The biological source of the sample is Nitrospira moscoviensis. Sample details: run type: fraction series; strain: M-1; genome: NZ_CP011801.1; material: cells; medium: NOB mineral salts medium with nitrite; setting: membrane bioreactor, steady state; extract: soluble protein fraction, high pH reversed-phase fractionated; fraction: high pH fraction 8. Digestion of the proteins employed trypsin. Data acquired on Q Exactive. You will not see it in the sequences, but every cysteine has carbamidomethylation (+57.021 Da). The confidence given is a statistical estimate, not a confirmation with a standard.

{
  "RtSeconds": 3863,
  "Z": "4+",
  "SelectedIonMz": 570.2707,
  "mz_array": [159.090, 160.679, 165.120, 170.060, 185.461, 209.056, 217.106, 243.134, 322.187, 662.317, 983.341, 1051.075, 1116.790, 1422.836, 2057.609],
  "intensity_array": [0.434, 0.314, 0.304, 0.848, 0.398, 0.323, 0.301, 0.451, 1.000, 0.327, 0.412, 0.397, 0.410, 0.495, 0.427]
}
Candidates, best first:
  LEWNDQTKNDTTIGPQDFR (confidence 60%)
Neutral mass: 2277.054 Da
Fragment assignments: y2 (322.187) | b2 (243.134) | imm(W) (159.090) | y5 (662.317)